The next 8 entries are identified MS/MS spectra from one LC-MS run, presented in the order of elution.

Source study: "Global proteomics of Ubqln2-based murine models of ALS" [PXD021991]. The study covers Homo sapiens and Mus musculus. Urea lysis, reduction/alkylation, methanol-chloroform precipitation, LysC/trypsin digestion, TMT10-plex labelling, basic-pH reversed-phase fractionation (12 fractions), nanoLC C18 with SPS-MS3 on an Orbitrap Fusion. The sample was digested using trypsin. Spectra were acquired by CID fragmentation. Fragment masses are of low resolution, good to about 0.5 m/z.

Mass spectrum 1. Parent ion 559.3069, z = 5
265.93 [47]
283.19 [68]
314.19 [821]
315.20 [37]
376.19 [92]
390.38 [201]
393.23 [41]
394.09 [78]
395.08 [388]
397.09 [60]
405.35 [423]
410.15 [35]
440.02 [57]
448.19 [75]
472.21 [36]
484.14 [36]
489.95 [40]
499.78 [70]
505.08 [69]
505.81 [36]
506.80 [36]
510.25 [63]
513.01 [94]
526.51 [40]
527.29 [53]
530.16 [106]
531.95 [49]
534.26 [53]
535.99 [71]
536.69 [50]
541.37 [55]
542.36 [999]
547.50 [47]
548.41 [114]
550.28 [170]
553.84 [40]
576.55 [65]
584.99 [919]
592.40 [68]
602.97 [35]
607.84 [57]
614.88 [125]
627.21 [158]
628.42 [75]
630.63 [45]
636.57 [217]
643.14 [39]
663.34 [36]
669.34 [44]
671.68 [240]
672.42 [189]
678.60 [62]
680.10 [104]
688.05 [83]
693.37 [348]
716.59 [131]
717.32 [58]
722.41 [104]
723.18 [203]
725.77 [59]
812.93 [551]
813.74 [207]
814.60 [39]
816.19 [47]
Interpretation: [TMT6plex]-TPPQRPPPQGGPGQPQGMQPPGK[TMT6plex] (high, 90%)
Intensity explained: 39%; Bonds covered: 7 of 22; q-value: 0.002
Annotation:
265.93 [47] none
283.19 [68] none
314.19 [821] y4++
315.20 [37] none
376.19 [92] y1
390.38 [201] none
393.23 [41] none
394.09 [78] none
395.08 [388] none
397.09 [60] none
405.35 [423] b5++
410.15 [35] b2-H2O
440.02 [57] none
448.19 [75] none
472.21 [36] none
484.14 [36] none
489.95 [40] none
499.78 [70] none
505.08 [69] none
505.81 [36] none
506.80 [36] none
510.25 [63] none
513.01 [94] none
526.51 [40] none
527.29 [53] none
530.16 [106] y3
531.95 [49] none
534.26 [53] none
535.99 [71] none
536.69 [50] none
541.37 [55] none
542.36 [999] none
547.50 [47] none
548.41 [114] none
550.28 [170] none
553.84 [40] none
576.55 [65] none
584.99 [919] y9++
592.40 [68] none
602.97 [35] none
607.84 [57] none
614.88 [125] b9++
627.21 [158] y4
628.42 [75] none
630.63 [45] none
636.57 [217] none
643.14 [39] none
663.34 [36] none
669.34 [44] none
671.68 [240] b11++
672.42 [189] none
678.60 [62] none
680.10 [104] none
688.05 [83] none
693.37 [348] none
716.59 [131] none
717.32 [58] none
722.41 [104] none
723.18 [203] none
725.77 [59] y12++
812.93 [551] b14++
813.74 [207] none
814.60 [39] none
816.19 [47] none

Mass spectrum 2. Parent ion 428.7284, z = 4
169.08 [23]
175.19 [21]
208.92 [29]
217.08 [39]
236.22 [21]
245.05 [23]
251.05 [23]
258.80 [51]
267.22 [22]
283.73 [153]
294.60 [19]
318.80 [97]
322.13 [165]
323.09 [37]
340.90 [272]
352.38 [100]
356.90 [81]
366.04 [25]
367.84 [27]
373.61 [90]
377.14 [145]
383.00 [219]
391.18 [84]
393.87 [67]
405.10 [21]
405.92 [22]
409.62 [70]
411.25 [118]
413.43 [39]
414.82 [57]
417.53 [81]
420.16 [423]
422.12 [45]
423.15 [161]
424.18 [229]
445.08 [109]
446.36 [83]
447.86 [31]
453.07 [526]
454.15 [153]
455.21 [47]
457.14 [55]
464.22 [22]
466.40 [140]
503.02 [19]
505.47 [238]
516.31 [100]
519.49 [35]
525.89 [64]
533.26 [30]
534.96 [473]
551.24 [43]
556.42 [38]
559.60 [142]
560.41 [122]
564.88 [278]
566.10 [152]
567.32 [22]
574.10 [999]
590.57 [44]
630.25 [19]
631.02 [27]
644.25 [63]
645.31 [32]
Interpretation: [TMT6plex]-TNAQHLDHIMFR (very high, 99%)
Intensity explained: 57%; Bonds covered: 9 of 11; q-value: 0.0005; Organism: Mus musculus
Annotation:
169.08 [23] none
175.19 [21] none
208.92 [29] none
217.08 [39] none
236.22 [21] none
245.05 [23] none
251.05 [23] none
258.80 [51] none
267.22 [22] none
283.73 [153] y4++
294.60 [19] none
318.80 [97] none
322.13 [165] y2
323.09 [37] none
340.90 [272] none
352.38 [100] none
356.90 [81] y8+++
366.04 [25] none
367.84 [27] none
373.61 [90] none
377.14 [145] none
383.00 [219] b8+++
391.18 [84] b5++
393.87 [67] none
405.10 [21] none
405.92 [22] none
409.62 [70] y6++
411.25 [118] none
413.43 [39] none
414.82 [57] none
417.53 [81] none
420.16 [423] none
422.12 [45] none
423.15 [161] none
424.18 [229] parent-H2O++++
445.08 [109] b2
446.36 [83] none
447.86 [31] none
453.07 [526] y3
454.15 [153] y3 isotope
455.21 [47] none
457.14 [55] none
464.22 [22] none
466.40 [140] y7++
503.02 [19] none
505.47 [238] b7++
516.31 [100] b3
519.49 [35] none
525.89 [64] none
533.26 [30] none
534.96 [473] y8++
551.24 [43] none
556.42 [38] none
559.60 [142] none
560.41 [122] none
564.88 [278] b8-H2O++
566.10 [152] none
567.32 [22] none
574.10 [999] b8++
590.57 [44] none
630.25 [19] none
631.02 [27] none
644.25 [63] b4
645.31 [32] b4 isotope

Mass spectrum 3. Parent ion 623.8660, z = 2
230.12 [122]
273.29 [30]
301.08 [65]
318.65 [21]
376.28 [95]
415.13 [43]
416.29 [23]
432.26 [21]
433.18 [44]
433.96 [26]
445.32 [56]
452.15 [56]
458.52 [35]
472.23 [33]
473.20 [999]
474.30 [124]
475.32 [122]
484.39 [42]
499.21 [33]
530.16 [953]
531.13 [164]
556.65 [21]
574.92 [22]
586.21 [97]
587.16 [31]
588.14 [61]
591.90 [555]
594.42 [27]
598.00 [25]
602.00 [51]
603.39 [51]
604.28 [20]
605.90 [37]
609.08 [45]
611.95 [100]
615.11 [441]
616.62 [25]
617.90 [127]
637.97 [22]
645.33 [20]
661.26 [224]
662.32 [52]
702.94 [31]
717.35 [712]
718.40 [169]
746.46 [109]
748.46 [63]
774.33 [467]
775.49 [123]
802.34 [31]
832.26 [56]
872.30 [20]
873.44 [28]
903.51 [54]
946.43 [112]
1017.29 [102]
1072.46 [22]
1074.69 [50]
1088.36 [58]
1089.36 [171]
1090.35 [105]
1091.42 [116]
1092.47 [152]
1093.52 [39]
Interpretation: [TMT6plex]-ANDMLPK[TMT6plex] (very high, 98%)
Intensity explained: 61%; Bonds covered: 6 of 6; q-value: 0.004
Annotation:
230.12 [122] none
273.29 [30] none
301.08 [65] b1
318.65 [21] none
376.28 [95] y1
415.13 [43] b2
416.29 [23] none
432.26 [21] none
433.18 [44] none
433.96 [26] none
445.32 [56] none
452.15 [56] none
458.52 [35] none
472.23 [33] none
473.20 [999] y2
474.30 [124] y2 isotope
475.32 [122] none
484.39 [42] none
499.21 [33] none
530.16 [953] b3
531.13 [164] b3 isotope
556.65 [21] none
574.92 [22] none
586.21 [97] y3
587.16 [31] y3 isotope
588.14 [61] none
591.90 [555] none
594.42 [27] none
598.00 [25] none
602.00 [51] none
603.39 [51] none
604.28 [20] none
605.90 [37] none
609.08 [45] none
611.95 [100] none
615.11 [441] parent-H2O++
616.62 [25] none
617.90 [127] none
637.97 [22] none
645.33 [20] none
661.26 [224] b4
662.32 [52] b4 isotope
702.94 [31] none
717.35 [712] y4
718.40 [169] y4 isotope
746.46 [109] none
748.46 [63] none
774.33 [467] b5
775.49 [123] b5 isotope
802.34 [31] none
832.26 [56] none
872.30 [20] none
873.44 [28] none
903.51 [54] none
946.43 [112] y6
1017.29 [102] none
1072.46 [22] none
1074.69 [50] none
1088.36 [58] none
1089.36 [171] none
1090.35 [105] none
1091.42 [116] none
1092.47 [152] none
1093.52 [39] none

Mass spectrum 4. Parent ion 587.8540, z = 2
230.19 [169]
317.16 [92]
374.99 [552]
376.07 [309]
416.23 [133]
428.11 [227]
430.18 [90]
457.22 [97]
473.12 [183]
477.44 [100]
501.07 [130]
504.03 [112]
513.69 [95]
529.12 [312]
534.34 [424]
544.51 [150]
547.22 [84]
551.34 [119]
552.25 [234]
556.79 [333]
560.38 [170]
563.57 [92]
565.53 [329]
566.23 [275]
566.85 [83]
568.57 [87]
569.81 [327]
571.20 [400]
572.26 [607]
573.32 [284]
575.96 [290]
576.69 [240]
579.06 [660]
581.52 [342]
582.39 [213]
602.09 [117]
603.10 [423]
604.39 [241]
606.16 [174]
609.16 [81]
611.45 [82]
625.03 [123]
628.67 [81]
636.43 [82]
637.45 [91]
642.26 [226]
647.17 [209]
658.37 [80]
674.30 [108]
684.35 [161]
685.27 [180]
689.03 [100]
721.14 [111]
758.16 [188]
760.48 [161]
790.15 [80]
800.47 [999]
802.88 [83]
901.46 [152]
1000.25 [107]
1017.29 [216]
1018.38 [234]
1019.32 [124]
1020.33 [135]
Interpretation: [TMT6plex]-GLTALDTVR (high, 95%)
Intensity explained: 33%; Bonds covered: 6 of 8; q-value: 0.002
Annotation:
230.19 [169] none
317.16 [92] none
374.99 [552] y3
376.07 [309] none
416.23 [133] none
428.11 [227] none
430.18 [90] none
457.22 [97] none
473.12 [183] a3 or y4-NH3
477.44 [100] none
501.07 [130] b3
504.03 [112] none
513.69 [95] none
529.12 [312] none
534.34 [424] none
544.51 [150] none
547.22 [84] none
551.34 [119] none
552.25 [234] none
556.79 [333] none
560.38 [170] none
563.57 [92] none
565.53 [329] none
566.23 [275] none
566.85 [83] none
568.57 [87] none
569.81 [327] none
571.20 [400] none
572.26 [607] b4
573.32 [284] b4 isotope
575.96 [290] none
576.69 [240] none
579.06 [660] parent-H2O++
581.52 [342] none
582.39 [213] none
602.09 [117] none
603.10 [423] y5
604.39 [241] none
606.16 [174] none
609.16 [81] none
611.45 [82] none
625.03 [123] none
628.67 [81] none
636.43 [82] none
637.45 [91] none
642.26 [226] none
647.17 [209] none
658.37 [80] none
674.30 [108] y6
684.35 [161] none
685.27 [180] b5
689.03 [100] none
721.14 [111] none
758.16 [188] none
760.48 [161] none
790.15 [80] none
800.47 [999] b6
802.88 [83] none
901.46 [152] b7
1000.25 [107] b8
1017.29 [216] none
1018.38 [234] none
1019.32 [124] none
1020.33 [135] none

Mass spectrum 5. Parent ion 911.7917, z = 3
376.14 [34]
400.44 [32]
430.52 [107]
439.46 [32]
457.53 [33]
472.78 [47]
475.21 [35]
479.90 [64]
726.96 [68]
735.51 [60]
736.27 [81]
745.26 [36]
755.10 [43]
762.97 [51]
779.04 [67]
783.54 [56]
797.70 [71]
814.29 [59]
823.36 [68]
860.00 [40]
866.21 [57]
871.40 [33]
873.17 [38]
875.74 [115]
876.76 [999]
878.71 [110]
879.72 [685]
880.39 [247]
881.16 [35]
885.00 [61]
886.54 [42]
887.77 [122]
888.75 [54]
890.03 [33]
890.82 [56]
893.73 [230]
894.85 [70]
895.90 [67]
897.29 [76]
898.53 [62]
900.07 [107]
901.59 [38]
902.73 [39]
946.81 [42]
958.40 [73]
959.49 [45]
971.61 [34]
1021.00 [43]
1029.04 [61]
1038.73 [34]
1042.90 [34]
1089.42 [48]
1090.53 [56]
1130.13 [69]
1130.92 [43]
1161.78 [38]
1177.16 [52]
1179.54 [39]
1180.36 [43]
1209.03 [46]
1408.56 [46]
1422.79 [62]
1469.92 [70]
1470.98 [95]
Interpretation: [TMT6plex]-GLYAAATVISSPSTEELSHDQGDR (high, 90%)
Intensity explained: 17%; Bonds covered: 5 of 23; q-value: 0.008; Organism: Mus musculus
Annotation:
376.14 [34] none
400.44 [32] b2
430.52 [107] none
439.46 [32] none
457.53 [33] none
472.78 [47] none
475.21 [35] y4
479.90 [64] none
726.96 [68] none
735.51 [60] none
736.27 [81] y13++
745.26 [36] none
755.10 [43] none
762.97 [51] none
779.04 [67] none
783.54 [56] none
797.70 [71] none
814.29 [59] y7
823.36 [68] none
860.00 [40] none
866.21 [57] none
871.40 [33] none
873.17 [38] none
875.74 [115] none
876.76 [999] none
878.71 [110] none
879.72 [685] y16++
880.39 [247] none
881.16 [35] none
885.00 [61] none
886.54 [42] none
887.77 [122] none
888.75 [54] none
890.03 [33] none
890.82 [56] none
893.73 [230] none
894.85 [70] none
895.90 [67] none
897.29 [76] none
898.53 [62] none
900.07 [107] none
901.59 [38] none
902.73 [39] none
946.81 [42] none
958.40 [73] none
959.49 [45] none
971.61 [34] none
1021.00 [43] none
1029.04 [61] none
1038.73 [34] none
1042.90 [34] none
1089.42 [48] none
1090.53 [56] none
1130.13 [69] b20++
1130.92 [43] none
1161.78 [38] none
1177.16 [52] none
1179.54 [39] none
1180.36 [43] none
1209.03 [46] none
1408.56 [46] none
1422.79 [62] none
1469.92 [70] none
1470.98 [95] none

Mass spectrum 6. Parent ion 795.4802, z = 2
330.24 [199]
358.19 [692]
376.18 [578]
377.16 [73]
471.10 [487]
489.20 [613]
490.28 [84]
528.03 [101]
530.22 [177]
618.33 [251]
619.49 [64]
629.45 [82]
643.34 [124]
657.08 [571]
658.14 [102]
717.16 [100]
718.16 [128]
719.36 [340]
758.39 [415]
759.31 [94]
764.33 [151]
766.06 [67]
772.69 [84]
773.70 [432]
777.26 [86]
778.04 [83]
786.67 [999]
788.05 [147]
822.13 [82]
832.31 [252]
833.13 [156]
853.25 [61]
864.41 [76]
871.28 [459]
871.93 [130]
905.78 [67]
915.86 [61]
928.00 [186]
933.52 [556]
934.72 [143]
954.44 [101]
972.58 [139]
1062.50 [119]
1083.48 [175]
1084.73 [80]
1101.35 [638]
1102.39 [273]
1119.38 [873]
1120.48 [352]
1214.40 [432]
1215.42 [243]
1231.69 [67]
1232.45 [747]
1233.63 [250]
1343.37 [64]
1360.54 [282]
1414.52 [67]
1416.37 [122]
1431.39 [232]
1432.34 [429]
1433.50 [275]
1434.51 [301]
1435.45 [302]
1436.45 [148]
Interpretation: [TMT6plex]-QLGETLTELK[TMT6plex] (very high, 99%)
Intensity explained: 69%; Bonds covered: 9 of 9; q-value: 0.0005
Annotation:
330.24 [199] none
358.19 [692] b1 or y1-H2O
376.18 [578] y1
377.16 [73] y1 isotope
471.10 [487] b2
489.20 [613] y2
490.28 [84] y2 isotope
528.03 [101] b3
530.22 [177] none
618.33 [251] y3
619.49 [64] y3 isotope
629.45 [82] none
643.34 [124] none
657.08 [571] b4
658.14 [102] b4 isotope
717.16 [100] none
718.16 [128] none
719.36 [340] y4
758.39 [415] b5
759.31 [94] b5 isotope
764.33 [151] none
766.06 [67] none
772.69 [84] none
773.70 [432] none
777.26 [86] none
778.04 [83] none
786.67 [999] parent-H2O++
788.05 [147] none
822.13 [82] none
832.31 [252] y5
833.13 [156] y5 isotope
853.25 [61] b6-H2O
864.41 [76] none
871.28 [459] b6
871.93 [130] none
905.78 [67] none
915.86 [61] none
928.00 [186] none
933.52 [556] y6
934.72 [143] none
954.44 [101] b7-H2O
972.58 [139] b7
1062.50 [119] y7
1083.48 [175] b8-H2O
1084.73 [80] none
1101.35 [638] b8
1102.39 [273] b8 isotope
1119.38 [873] y8
1120.48 [352] y8 isotope
1214.40 [432] b9
1215.42 [243] b9 isotope
1231.69 [67] none
1232.45 [747] y9
1233.63 [250] y9 isotope
1343.37 [64] none
1360.54 [282] none
1414.52 [67] none
1416.37 [122] none
1431.39 [232] none
1432.34 [429] none
1433.50 [275] none
1434.51 [301] none
1435.45 [302] none
1436.45 [148] none

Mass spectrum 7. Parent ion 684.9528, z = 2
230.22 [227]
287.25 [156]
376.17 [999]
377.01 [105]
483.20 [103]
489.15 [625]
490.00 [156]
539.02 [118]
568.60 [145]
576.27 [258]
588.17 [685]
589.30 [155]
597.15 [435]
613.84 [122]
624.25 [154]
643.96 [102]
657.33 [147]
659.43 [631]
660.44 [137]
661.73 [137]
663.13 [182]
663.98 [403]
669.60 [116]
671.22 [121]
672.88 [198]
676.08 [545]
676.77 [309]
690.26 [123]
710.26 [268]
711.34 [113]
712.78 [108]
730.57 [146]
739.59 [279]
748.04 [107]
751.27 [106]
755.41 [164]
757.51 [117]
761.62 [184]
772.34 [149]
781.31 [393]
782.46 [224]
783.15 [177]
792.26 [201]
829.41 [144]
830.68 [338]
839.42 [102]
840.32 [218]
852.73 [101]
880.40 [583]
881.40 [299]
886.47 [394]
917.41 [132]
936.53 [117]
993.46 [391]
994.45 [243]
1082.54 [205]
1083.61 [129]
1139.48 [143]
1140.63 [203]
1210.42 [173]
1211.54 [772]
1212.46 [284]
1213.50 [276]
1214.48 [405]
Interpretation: [TMT6plex]-GPVNLAVLK[TMT6plex] (very high, 99%)
Intensity explained: 53%; Bonds covered: 7 of 8; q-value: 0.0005
Annotation:
230.22 [227] none
287.25 [156] none
376.17 [999] y1
377.01 [105] y1 isotope
483.20 [103] b3
489.15 [625] y2
490.00 [156] y2 isotope
539.02 [118] none
568.60 [145] none
576.27 [258] none
588.17 [685] y3
589.30 [155] y3 isotope
597.15 [435] b4
613.84 [122] none
624.25 [154] none
643.96 [102] none
657.33 [147] none
659.43 [631] y4
660.44 [137] y4 isotope
661.73 [137] none
663.13 [182] none
663.98 [403] none
669.60 [116] none
671.22 [121] none
672.88 [198] none
676.08 [545] parent-H2O++
676.77 [309] parent-NH3++
690.26 [123] none
710.26 [268] b5
711.34 [113] b5 isotope
712.78 [108] none
730.57 [146] none
739.59 [279] none
748.04 [107] none
751.27 [106] none
755.41 [164] y5-NH3
757.51 [117] none
761.62 [184] none
772.34 [149] y5
781.31 [393] b6
782.46 [224] b6 isotope
783.15 [177] none
792.26 [201] none
829.41 [144] none
830.68 [338] none
839.42 [102] none
840.32 [218] none
852.73 [101] none
880.40 [583] b7
881.40 [299] b7 isotope
886.47 [394] y6
917.41 [132] none
936.53 [117] none
993.46 [391] b8
994.45 [243] b8 isotope
1082.54 [205] y8
1083.61 [129] y8 isotope
1139.48 [143] none
1140.63 [203] none
1210.42 [173] none
1211.54 [772] none
1212.46 [284] none
1213.50 [276] none
1214.48 [405] none

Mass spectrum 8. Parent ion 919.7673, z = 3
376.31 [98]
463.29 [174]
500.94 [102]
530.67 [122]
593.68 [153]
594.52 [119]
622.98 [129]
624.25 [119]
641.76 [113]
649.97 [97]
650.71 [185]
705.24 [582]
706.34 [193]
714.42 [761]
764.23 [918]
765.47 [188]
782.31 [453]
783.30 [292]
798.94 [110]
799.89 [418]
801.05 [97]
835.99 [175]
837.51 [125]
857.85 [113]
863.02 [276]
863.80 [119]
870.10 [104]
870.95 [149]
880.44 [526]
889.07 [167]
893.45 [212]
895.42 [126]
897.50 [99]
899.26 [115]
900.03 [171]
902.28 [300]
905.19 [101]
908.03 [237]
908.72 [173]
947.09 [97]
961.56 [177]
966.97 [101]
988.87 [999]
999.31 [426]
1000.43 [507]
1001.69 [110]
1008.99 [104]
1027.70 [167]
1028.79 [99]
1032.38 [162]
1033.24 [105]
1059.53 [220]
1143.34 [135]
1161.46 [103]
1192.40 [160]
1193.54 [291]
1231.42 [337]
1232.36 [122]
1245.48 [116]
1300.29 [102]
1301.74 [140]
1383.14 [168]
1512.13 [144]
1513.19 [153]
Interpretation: [TMT6plex]-FQMSLYPDATEGENYGDM[Oxidation]SK[TMT6plex] (high, 90%)
Intensity explained: 29%; Bonds covered: 7 of 19; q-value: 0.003; Organism: Mus musculus
Annotation:
376.31 [98] y1
463.29 [174] y2
500.94 [102] none
530.67 [122] none
593.68 [153] none
594.52 [119] none
622.98 [129] none
624.25 [119] none
641.76 [113] none
649.97 [97] none
650.71 [185] none
705.24 [582] b4-H2O
706.34 [193] b4-H2O isotope
714.42 [761] none
764.23 [918] none
765.47 [188] none
782.31 [453] y5
783.30 [292] y5 isotope
798.94 [110] none
799.89 [418] none
801.05 [97] none
835.99 [175] none
837.51 [125] none
857.85 [113] none
863.02 [276] none
863.80 [119] none
870.10 [104] none
870.95 [149] none
880.44 [526] none
889.07 [167] none
893.45 [212] none
895.42 [126] none
897.50 [99] none
899.26 [115] none
900.03 [171] none
902.28 [300] none
905.19 [101] none
908.03 [237] none
908.72 [173] none
947.09 [97] none
961.56 [177] y15++
966.97 [101] none
988.87 [999] b15++
999.31 [426] b6
1000.43 [507] none
1001.69 [110] none
1008.99 [104] none
1027.70 [167] none
1028.79 [99] none
1032.38 [162] none
1033.24 [105] none
1059.53 [220] y7
1143.34 [135] none
1161.46 [103] none
1192.40 [160] none
1193.54 [291] b8-H2O
1231.42 [337] none
1232.36 [122] none
1245.48 [116] y9
1300.29 [102] none
1301.74 [140] none
1383.14 [168] none
1512.13 [144] none
1513.19 [153] none